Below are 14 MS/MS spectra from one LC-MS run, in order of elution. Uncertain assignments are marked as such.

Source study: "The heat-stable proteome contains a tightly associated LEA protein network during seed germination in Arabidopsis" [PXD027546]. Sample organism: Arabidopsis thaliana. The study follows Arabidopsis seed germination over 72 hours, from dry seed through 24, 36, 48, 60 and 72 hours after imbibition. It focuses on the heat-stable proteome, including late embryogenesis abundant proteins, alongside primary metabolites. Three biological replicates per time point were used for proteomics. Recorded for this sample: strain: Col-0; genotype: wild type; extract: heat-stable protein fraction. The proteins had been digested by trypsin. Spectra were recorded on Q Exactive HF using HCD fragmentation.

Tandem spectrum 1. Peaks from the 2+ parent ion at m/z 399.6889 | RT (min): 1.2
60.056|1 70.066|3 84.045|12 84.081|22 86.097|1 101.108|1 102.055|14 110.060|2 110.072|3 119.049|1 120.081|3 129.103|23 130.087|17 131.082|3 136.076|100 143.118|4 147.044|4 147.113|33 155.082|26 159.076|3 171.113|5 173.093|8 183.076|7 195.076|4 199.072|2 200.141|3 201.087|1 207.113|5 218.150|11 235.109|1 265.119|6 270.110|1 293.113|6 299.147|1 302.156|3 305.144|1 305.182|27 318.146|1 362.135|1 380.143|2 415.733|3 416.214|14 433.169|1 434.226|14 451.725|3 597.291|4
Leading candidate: EAYESAK with an M+1 precursor - high, 99%
Theoretical neutral mass: 796.3603 Da
Interpreted peaks:
84.045: imm(E-H2O)
84.081: imm(K-NH3)
101.108: imm(K)
102.055: a1+
129.103: y1-H2O+
130.087: y1-NH3+
131.082: internal-SA-CO
136.076: imm(Y)
147.113: y1+
159.076: internal-SA
173.093: a2+
183.076: b2-H2O+
200.141: y2-H2O+
201.087: b2+
207.113: internal-AY-CO
218.150: y2+
235.109: internal-AY
265.119: internal-YE-CO
293.113: internal-YE
299.147: y5++
305.182: y3+
362.135: internal-YES-H2O
380.143: internal-YES
416.214: y4-H2O+
434.226: y4+
597.291: y5+

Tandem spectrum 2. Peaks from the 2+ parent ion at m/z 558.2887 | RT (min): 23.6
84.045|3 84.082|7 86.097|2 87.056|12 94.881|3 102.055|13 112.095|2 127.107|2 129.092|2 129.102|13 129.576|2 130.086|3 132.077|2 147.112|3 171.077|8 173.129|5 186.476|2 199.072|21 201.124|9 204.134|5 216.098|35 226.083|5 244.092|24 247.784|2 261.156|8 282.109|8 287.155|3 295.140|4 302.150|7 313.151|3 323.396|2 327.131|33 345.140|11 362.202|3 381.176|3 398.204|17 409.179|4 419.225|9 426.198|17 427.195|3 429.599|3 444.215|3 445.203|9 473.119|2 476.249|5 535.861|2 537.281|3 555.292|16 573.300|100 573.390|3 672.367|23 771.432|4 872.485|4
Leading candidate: (+43.01)-AETVVPGGTGGK - fairly high, 85%
Theoretical neutral mass: 1114.5619 Da
Precursor mass error: +0.9 ppm
Interpreted peaks:
84.045: imm(E-H2O)
84.082: imm(K-NH3)
87.056: a1+
102.055: imm(E)
129.102: y1-H2O+
130.086: y1-NH3+
147.112: y1+
173.129: internal-TV-CO
201.124: internal-TV
204.134: y2+
216.098: a2+
226.083: b2-H2O+
244.092: b2+
261.156: y3+
287.155: y7++
313.151: internal-PGGT
327.131: b3-H2O+
345.140: b3+
362.202: y4+
419.225: y5+
426.198: b4-H2O+
427.195: internal-PGGTGG
444.215: b4+
476.249: y6+
555.292: y7-H2O+
573.300: y7+
672.367: y8+
771.432: y9+
872.485: y10+

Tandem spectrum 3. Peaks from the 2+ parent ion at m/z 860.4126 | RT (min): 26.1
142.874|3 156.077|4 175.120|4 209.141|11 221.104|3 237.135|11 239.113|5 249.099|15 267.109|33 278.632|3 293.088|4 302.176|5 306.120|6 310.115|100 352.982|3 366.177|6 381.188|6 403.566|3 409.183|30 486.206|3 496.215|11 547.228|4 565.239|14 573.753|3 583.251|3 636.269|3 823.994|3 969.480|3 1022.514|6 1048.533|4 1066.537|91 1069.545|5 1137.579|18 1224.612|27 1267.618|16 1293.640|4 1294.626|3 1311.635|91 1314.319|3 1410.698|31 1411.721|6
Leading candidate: (+43.01)-EHVSSAPSTTTTTTTR - low, 40%
Interpreted peaks:
175.120: y1+
209.141: internal-HV-CO
237.135: internal-HV
310.115: b2+
381.188: a3+
409.183: b3+
496.215: b4+
565.239: b5-H2O+
583.251: b5+
636.269: b6-H2O+
969.480: y9+
1048.533: y10-H2O+
1066.537: y10+
1137.579: y11+
1224.612: y12+
1293.640: y13-H2O+
1294.626: y13-NH3+
1311.635: y13+
1410.698: y14+

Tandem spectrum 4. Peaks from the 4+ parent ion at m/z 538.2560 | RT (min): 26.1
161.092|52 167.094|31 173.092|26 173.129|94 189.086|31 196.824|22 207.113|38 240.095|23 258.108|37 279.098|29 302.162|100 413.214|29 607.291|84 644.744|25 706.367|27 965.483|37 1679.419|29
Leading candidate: TSSLGSTTTAYDTGTVH(+57.02)HEK - very low, 35%
Interpreted peaks:
161.092: a2+
173.092: internal-TA
189.086: b2+
207.113: y3++
258.108: b3-H2O+
279.098: internal-YD
413.214: y3+
607.291: y4+
706.367: y5+
965.483: y8+

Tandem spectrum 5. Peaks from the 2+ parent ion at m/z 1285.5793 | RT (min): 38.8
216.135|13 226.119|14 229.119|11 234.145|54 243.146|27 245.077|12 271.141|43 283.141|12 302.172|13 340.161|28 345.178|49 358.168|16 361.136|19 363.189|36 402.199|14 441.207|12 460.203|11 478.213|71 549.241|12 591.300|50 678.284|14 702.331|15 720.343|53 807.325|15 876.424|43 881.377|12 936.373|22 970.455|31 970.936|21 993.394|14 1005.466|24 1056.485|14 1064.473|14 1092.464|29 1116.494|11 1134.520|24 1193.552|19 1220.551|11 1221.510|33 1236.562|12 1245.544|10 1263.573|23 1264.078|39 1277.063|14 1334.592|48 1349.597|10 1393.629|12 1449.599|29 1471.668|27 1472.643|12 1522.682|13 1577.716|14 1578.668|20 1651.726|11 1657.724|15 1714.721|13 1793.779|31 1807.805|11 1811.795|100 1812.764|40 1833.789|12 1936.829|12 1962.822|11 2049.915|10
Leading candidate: (+43.01)-GGLSTGDKPGGEHAEEEGVEIDESK - fairly high, 85%
Theoretical neutral mass: 2569.1416 Da
Precursor mass error: +1.0 ppm
Interpreted peaks:
216.135: y2-H2O+
229.119: internal-VE
234.145: y2+
243.146: a3+
245.077: internal-DE
271.141: b3+
302.172: internal-LST
340.161: b4-H2O+
345.178: y3-H2O+
358.168: b4+
361.136: internal-STGD
363.189: y3+
402.199: internal-TGDK
441.207: b5-H2O+
460.203: y4-H2O+
478.213: y4+
549.241: internal-PGGEHA
591.300: y5+
702.331: y6-H2O+
720.343: y6+
876.424: y8+
970.455: b11+
1005.466: y9+
1056.485: y20++
1116.494: y10-H2O+
1134.520: y10+
1236.562: b13+
1245.544: y11-H2O+
1263.573: y11+
1277.063: parent-NH3++
1334.592: y12+
1471.668: y13+
1657.724: y15+
1714.721: y16+
1793.779: y17-H2O+
1811.795: y17+
1833.789: b19-NH3+
1962.822: b20-NH3+

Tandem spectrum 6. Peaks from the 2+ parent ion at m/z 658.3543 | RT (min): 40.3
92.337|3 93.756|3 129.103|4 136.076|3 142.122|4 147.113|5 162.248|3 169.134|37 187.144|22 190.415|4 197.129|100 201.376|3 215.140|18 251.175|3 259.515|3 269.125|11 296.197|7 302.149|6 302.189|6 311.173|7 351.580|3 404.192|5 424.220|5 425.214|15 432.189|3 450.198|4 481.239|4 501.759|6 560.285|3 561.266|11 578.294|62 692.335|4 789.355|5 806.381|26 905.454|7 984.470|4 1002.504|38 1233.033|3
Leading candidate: ITVPVNNPGNYK - high, 99%
Theoretical neutral mass: 1314.6932 Da
Precursor mass error: +0.6 ppm
Peptide ends: one end was not made by the enzyme
Interpreted peaks:
129.103: y1-H2O+
136.076: imm(Y)
147.113: y1+
187.144: a2+
197.129: b2-H2O+
215.140: b2+
269.125: internal-NPG
296.197: b3-H2O+
311.173: internal-PVN
424.220: y3+
425.214: internal-PVNN
432.189: internal-PGNY
481.239: y4+
501.759: y9++
561.266: y5-NH3+
578.294: y5+
692.335: y6+
789.355: y7-NH3+
806.381: y7+
905.454: y8+
1002.504: y9+

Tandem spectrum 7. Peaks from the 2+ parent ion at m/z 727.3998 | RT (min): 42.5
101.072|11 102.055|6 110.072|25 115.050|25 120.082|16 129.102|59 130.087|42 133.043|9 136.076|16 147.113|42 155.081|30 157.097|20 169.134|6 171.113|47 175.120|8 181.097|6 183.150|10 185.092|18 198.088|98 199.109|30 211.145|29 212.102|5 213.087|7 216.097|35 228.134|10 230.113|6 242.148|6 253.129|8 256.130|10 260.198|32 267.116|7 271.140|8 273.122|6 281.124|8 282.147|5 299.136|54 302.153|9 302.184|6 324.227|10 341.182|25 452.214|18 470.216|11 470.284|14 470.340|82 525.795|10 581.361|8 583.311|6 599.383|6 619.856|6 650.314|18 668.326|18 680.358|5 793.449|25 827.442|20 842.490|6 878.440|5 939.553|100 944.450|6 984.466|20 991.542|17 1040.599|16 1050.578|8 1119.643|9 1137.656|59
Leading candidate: (+43.01)-ATTPTPDKEPLLK - fairly high, 90%
Theoretical neutral mass: 1452.7824 Da
Precursor mass error: +1.8 ppm
Interpreted peaks:
102.055: imm(E)
115.050: b1+
129.102: y1-H2O+
130.087: y1-NH3+
147.113: y1+
171.113: internal-TP-CO
181.097: internal-TP-H2O
183.150: internal-PL-CO
185.092: internal-PD-CO
198.088: b2-H2O+
199.109: internal-TP
211.145: internal-PL
213.087: internal-PD
216.097: b2+
260.198: y2+
299.136: b3-H2O+
324.227: internal-PLL
341.182: internal-PDK
470.284: y8++
470.340: y4+
581.361: y5-H2O+
599.383: y5+
619.856: y11++
668.326: internal-PTPDKE
842.490: y7+
939.553: y8+
984.466: b9+
1040.599: y9+
1119.643: y10-H2O+
1137.656: y10+

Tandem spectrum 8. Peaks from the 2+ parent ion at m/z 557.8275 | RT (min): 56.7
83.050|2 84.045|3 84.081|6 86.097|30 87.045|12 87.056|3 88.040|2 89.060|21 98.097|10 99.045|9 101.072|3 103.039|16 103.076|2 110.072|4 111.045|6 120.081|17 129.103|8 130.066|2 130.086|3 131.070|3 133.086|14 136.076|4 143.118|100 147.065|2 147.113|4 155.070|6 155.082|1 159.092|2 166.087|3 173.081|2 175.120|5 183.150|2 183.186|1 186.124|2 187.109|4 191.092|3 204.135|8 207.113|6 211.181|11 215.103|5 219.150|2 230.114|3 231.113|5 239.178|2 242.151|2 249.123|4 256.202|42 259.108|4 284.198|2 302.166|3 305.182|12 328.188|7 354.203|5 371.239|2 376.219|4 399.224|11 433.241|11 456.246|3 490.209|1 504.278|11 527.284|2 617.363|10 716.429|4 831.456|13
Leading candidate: (+57.02)-LIDVLAGATGK - medium, 70%
Interpreted peaks:
84.081: imm(K-NH3)
86.097: imm(L/I)
88.040: imm(D)
129.103: y1-H2O+
130.086: y1-NH3+
143.118: a1+
147.113: y1+
186.124: y2-H2O+
187.109: y2-NH3+
204.135: y2+
215.103: internal-DV
230.114: internal-GAT
242.151: internal-LAG
256.202: a2+
284.198: b2+
305.182: y3+
328.188: internal-IDV
376.219: y4+
399.224: b3+
433.241: y5+
504.278: y6+
617.363: y7+
716.429: y8+
831.456: y9+

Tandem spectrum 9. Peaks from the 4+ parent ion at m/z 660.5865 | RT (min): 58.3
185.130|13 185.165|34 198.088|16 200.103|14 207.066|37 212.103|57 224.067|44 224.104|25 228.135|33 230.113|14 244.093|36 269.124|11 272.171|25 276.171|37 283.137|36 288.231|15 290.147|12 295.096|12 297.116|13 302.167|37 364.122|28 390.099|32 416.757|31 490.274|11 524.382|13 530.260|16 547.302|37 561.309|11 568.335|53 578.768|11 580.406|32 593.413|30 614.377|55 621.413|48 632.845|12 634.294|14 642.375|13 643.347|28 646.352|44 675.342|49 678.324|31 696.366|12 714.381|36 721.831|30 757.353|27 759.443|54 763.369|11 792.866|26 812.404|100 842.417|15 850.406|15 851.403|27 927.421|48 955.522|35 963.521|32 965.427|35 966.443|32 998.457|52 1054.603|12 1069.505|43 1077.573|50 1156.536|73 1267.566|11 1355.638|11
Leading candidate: ASGTNVIALAGVAASAQSAADHNATVDR with an M+1 precursor - high, 99%
Theoretical neutral mass: 2637.3107 Da
Interpreted peaks:
198.088: b3-H2O+
212.103: internal-AAS-H2O
228.135: internal-AGV
230.113: internal-AAS
290.147: y2+
530.260: b6+
561.309: y5+
578.768: y11++
634.294: y12-NH3++
643.347: b7+
675.342: y6+
678.324: y13++
696.366: b8-H2O+
714.381: b8+
721.831: y14++
757.353: y15++
792.866: y16++
812.404: y7+
842.417: y17++
927.421: y8+
955.522: b11+
998.457: y9+
1054.603: b12+
1069.505: y10+
1156.536: y11+
1267.566: y12-NH3+
1355.638: y13+

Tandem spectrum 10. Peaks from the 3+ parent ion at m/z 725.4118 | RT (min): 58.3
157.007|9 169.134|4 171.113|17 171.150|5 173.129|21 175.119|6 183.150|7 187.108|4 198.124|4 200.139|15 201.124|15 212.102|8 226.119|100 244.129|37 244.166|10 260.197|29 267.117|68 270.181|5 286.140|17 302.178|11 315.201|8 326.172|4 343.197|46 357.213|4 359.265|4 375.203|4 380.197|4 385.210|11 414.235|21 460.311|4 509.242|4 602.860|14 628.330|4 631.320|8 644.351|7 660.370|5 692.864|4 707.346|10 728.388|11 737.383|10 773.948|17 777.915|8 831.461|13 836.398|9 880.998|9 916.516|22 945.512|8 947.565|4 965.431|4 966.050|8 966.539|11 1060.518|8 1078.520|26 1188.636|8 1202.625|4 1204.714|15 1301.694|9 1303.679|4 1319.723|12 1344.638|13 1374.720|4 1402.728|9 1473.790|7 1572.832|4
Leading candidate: (+43.01)-TVVAVDVKDTRPGYVATVLK - fairly high, 90%
Theoretical neutral mass: 2173.2107 Da
Precursor mass error: +1.3 ppm
Interpreted peaks:
171.113: internal-VA
173.129: internal-TV-CO
201.124: internal-TV
226.119: b2-H2O+
244.129: b2+
260.197: y2+
270.181: internal-VVA
286.140: internal-AVD
315.201: a3+
343.197: b3+
359.265: y3+
385.210: internal-VAVD
414.235: b4+
460.311: y4+
602.860: y11++
628.330: b6+
660.370: y12++
773.948: y14++
831.461: y15++
880.998: y16++
916.516: y17++
966.050: y18++
1204.714: y11+
1319.723: y12+

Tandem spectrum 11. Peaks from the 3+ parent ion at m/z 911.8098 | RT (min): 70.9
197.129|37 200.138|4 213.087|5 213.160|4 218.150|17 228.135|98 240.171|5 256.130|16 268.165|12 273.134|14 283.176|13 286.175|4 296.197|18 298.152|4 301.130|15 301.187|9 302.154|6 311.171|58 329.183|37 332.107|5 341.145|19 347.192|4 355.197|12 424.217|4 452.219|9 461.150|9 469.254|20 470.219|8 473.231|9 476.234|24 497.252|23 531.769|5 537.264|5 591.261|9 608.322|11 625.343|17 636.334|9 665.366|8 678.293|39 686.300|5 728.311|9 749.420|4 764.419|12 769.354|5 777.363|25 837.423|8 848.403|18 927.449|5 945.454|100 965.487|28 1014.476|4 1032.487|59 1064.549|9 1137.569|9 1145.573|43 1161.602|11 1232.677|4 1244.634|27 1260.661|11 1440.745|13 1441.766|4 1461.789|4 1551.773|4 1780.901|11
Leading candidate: (+43.01)-IATPVNWKPDQPVVISPAVSDEEAK - fairly high, 90%
Theoretical neutral mass: 2732.4021 Da
Precursor mass error: +2.0 ppm
Interpreted peaks:
197.129: internal-PV
200.138: a2+
213.087: internal-PD
213.160: internal-VI
218.150: y2+
228.135: b2+
256.130: internal-SPA
268.165: internal-PAV
273.134: internal-NW-CO
296.197: internal-PVV
301.130: internal-NW
301.187: a3+
311.171: b3-H2O+
329.183: b3+
332.107: internal-SDE
341.145: internal-PDQ
347.192: y3+
355.197: internal-SPAV
461.150: internal-SDEE
473.231: y9++
476.234: y4+
497.252: internal-PVNW
537.264: internal-PDQPV
591.261: y5+
625.343: internal-PVNWK
636.334: internal-PDQPVV
678.293: y6+
777.363: y7+
848.403: y8+
927.449: y9-H2O+
945.454: y9+
1014.476: y10-H2O+
1032.487: y10+
1145.573: y11+
1244.634: y12+
1440.745: y14+
1780.901: y17+

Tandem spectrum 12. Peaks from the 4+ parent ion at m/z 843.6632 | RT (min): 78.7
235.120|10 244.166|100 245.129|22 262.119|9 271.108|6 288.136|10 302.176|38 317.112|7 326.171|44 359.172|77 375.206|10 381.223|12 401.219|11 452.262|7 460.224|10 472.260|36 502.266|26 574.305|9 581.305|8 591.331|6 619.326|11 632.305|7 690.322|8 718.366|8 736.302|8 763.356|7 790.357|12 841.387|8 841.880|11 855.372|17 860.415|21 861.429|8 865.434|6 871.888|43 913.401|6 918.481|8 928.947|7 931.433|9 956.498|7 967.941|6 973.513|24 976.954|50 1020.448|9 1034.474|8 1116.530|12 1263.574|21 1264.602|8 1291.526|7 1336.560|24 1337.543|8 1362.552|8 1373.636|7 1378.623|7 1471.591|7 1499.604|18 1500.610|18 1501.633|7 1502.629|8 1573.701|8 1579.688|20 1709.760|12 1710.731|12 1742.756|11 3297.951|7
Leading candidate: TLWTPFNLFAIDPIYSNDFGH(+57.02)FHEAHPK - medium, 70%
Interpreted peaks:
235.120: internal-HP
244.166: y2+
245.129: internal-PF
262.119: internal-FN
288.136: internal-WT
317.112: internal-SND
326.171: internal-IDP
359.172: internal-PFN
375.206: internal-FNL
381.223: y3+
401.219: b3+
452.262: y4+
472.260: internal-PFNL
502.266: b4+
581.305: y5+
619.326: internal-PFNLF
632.305: y10++
718.366: y6+
790.357: y13++
865.434: y7+
871.888: y14++
956.498: b8-NH3+
967.941: y16-H2O++
973.513: b8+
976.954: y16++
1034.474: y17++
1116.530: y9+
1378.623: y11+
1579.688: y13+
1742.756: y14+

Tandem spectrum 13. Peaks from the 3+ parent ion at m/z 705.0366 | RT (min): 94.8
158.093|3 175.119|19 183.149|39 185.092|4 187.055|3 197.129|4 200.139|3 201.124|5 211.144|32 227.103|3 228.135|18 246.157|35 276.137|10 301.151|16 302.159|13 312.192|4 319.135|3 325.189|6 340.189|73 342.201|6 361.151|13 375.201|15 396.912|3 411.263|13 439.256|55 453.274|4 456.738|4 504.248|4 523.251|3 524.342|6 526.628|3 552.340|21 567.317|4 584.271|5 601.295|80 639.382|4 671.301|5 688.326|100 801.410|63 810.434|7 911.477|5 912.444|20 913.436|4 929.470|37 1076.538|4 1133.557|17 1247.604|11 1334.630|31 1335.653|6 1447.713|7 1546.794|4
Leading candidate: (+43.01)-ALPLEVISNGFQISPEEAR - medium, 75%
Interpreted peaks:
158.093: y1-NH3+
175.119: y1+
183.149: internal-LP-CO
185.092: internal-SP
200.139: a2+
201.124: internal-IS
211.144: internal-LP
227.103: internal-PE
228.135: b2+
246.157: y2+
276.137: internal-FQ
301.151: y5++
325.189: b3+
340.189: internal-PLE
342.201: internal-LEV
375.201: y3+
439.256: internal-PLEV
453.274: internal-LPLE
504.248: y4+
552.340: internal-PLEVI
567.317: b5+
584.271: y5-NH3+
601.295: y5+
671.301: y6-NH3+
688.326: y6+
801.410: y7+
912.444: y8-NH3+
929.470: y8+
1076.538: y9+
1133.557: y10+
1247.604: y11+
1334.630: y12+
1447.713: y13+
1546.794: y14+

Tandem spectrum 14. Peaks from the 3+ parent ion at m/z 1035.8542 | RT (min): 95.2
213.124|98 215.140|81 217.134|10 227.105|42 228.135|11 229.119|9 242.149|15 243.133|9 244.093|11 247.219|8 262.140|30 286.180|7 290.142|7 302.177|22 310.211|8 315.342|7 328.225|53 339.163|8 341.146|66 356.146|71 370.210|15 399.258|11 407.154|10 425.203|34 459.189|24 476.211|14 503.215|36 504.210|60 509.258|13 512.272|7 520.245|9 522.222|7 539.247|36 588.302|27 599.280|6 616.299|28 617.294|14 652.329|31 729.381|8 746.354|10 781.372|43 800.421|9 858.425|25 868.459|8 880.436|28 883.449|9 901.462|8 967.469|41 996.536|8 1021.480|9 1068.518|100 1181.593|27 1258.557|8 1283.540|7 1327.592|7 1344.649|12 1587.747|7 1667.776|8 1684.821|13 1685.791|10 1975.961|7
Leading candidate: TLLAPEEFLLEYPNEYITSVELNYDK with an M+2 precursor - high, 99%
Theoretical neutral mass: 3102.5325 Da
Interpreted peaks:
215.140: b2+
228.135: internal-LN
229.119: internal-VE
243.133: internal-LE
244.093: internal-NE
262.140: y2+
310.211: b3-H2O+
328.225: b3+
341.146: internal-PNE
356.146: internal-PEE
399.258: b4+
407.154: internal-NEY
425.203: y3+
503.215: internal-PEEF
504.210: internal-EYPN
522.222: y4-NH3+
539.247: y4+
616.299: internal-PEEFL
617.294: internal-PNEYI
652.329: y5+
729.381: internal-PEEFLL
781.372: y6+
880.436: y7+
883.449: b8-H2O+
901.462: b8+
967.469: y8+
996.536: b9-H2O+
1068.518: y9+
1181.593: y10+
1344.649: y11+
1587.747: y13+
1667.776: y14-NH3+
1684.821: y14+